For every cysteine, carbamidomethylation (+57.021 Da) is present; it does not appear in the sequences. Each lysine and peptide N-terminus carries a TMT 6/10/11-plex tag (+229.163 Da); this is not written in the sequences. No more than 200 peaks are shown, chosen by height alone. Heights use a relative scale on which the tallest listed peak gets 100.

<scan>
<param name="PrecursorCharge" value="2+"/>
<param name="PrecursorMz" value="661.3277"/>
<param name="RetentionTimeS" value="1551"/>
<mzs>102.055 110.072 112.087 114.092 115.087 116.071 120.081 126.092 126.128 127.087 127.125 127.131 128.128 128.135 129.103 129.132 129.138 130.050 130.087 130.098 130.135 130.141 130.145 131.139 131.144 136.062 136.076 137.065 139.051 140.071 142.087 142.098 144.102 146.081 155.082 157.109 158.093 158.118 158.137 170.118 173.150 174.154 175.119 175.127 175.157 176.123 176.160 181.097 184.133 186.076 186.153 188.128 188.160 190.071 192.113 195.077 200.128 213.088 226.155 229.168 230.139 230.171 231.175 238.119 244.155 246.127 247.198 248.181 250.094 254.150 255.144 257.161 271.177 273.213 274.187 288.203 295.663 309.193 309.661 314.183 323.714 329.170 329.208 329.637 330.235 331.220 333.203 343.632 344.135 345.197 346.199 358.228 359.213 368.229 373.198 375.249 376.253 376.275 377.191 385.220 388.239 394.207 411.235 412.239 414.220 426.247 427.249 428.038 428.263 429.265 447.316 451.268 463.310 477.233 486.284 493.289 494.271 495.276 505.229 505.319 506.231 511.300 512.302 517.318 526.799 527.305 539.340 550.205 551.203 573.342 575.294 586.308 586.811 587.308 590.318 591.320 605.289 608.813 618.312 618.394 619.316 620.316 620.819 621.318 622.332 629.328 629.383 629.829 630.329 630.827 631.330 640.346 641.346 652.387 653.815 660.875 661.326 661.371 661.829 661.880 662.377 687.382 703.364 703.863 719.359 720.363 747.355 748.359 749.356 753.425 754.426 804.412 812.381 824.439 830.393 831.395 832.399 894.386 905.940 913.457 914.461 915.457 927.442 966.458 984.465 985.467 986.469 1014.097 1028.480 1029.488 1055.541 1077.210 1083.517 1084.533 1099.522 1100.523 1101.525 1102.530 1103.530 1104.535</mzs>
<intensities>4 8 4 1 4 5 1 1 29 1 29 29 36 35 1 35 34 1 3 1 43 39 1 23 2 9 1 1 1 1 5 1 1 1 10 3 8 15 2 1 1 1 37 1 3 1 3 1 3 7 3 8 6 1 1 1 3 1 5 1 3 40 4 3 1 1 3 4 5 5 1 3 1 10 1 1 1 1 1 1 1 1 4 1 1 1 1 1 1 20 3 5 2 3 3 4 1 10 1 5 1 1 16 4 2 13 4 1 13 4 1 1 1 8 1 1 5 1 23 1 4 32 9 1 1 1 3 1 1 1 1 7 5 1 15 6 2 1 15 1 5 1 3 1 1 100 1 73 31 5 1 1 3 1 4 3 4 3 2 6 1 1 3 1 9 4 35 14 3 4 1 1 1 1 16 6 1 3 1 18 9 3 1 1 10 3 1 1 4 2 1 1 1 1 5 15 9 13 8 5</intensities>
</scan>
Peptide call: DCIEM[Oxidation]PGVR
Certainty: near certain
Mods: oxidation on M5; Chemical formula: C51[13C]4H93N14[15N]O18S2; Calculated monoisotopic mass: 1320.6369 Da; Mass error: +3.0 ppm; Organism: Mus musculus; Observed mass: 1320.641 Da
Identified fragments:
102.055 Imm-E
112.087 Imm-R-NH3
126.128 reporter ion
127.125 reporter ion
127.131 reporter ion
128.128 reporter ion
128.135 reporter ion
129.132 reporter ion
129.138 reporter ion
130.135 reporter ion
130.141 reporter ion
130.145 reporter ion
131.139 reporter ion
131.144 reporter ion
157.109 y1-H2O
158.093 y1-NH3
175.119 y1
176.123 y1 M+1
230.171 cleaved tag
231.175 cleaved tag M+1
254.150 internal-PGV
257.161 y2-NH3
274.187 y2
314.183 y3-NH3
345.197 b1
346.199 b1 M+1
411.235 y4-NH3
412.239 y4-NH3 M+1
428.263 y4
429.265 y4 M+1
477.233 a2
505.229 b2
506.231 b2 M+1
511.300 y5-CH4SO
512.302 y5-CH4SO M+1
575.294 y5
590.318 a3
591.320 a3 M+1
618.312 b3
619.316 b3 M+1
620.316 b3 M+2
621.318 b3 M+3
629.328 parent-CH4SO^2
629.829 parent-CH4SO^2 M+1
630.329 parent-CH4SO^2 M+2
630.827 parent-CH4SO^2 M+3
640.346 y6-CH4SO
661.326 parent^2
661.829 parent^2 M+1
719.359 a4
720.363 a4 M+1
747.355 b4
748.359 b4 M+1
749.356 b4 M+2
753.425 y7-CH4SO
754.426 y7-CH4SO M+1
830.393 b5-CH4SO
831.395 b5-CH4SO M+1
832.399 b5-CH4SO M+2
894.386 b5
913.457 y8-CH4SO
914.461 y8-CH4SO M+1
915.457 y8-CH4SO M+2
927.442 b6-CH4SO
984.465 b7-CH4SO
985.467 b7-CH4SO M+1
986.469 b7-CH4SO M+2

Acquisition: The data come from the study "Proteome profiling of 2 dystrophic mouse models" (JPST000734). The sample material stems from Mus musculus. Digested with trypsin. Note that the data were acquired on Q Exactive with HCD fragmentation.